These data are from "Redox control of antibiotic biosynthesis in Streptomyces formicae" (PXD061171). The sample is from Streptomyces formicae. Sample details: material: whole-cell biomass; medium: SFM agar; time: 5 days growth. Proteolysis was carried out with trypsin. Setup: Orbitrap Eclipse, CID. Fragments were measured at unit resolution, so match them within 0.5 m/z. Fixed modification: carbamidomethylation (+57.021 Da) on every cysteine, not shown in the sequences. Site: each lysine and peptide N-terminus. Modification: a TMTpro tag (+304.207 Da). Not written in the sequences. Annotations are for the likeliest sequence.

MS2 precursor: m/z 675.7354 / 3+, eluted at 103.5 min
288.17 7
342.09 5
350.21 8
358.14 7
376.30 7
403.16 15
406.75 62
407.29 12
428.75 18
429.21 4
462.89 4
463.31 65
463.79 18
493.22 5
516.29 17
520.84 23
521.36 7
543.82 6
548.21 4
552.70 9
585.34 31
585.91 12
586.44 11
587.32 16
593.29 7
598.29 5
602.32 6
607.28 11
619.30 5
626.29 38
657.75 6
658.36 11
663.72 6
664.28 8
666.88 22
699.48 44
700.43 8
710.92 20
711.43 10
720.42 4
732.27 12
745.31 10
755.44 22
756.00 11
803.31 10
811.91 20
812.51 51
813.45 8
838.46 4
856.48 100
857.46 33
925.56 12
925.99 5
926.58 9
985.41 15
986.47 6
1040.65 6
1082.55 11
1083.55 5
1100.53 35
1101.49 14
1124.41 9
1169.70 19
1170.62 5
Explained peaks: {"y2": 288.17, "y3": 403.16, "y4": 516.29, "y5": 587.32, "y6": 658.36, "y8": 856.48, "y8^2": 428.75, "y9": 985.41, "y9^2": 493.22, "y10": 1100.53, "y11^2": 607.28, "y12^2": 663.72, "b1": 376.30, "b4": 699.48, "b4^2": 350.21, "b5": 812.51, "b5^2": 406.75, "b6": 925.56, "b6^2": 463.31, "b7": 1040.65, "b7^2": 520.84, "b8": 1169.70, "b8^2": 585.34, "b12^2": 755.44, "b13^2": 811.91, "b15^2": 925.99, "y8-18": 838.46, "y10-18": 1082.55, "y11-18^2": 598.29, "b11-18^2": 710.92, "b4+i": 700.43, "b5+i": 813.45, "y8+i": 857.46, "y9+i": 986.47, "y10+i": 1101.49, "b8+i": 1170.62}
Hits:
#1 APLLLLDEPTAALDLR | 99%
Modified residues: only the fixed ones; Theoretical neutral mass: 2024.1842 Da; Error: +0.1 ppm; Explained intensity: 74%; Bonds covered: 12 of 15; Source protein: Heme ABC transporter, ATPase component HmuV (KY5_2272, A0A291Q674); Organism: Streptomyces formicae; Neutral mass: 2024.184 Da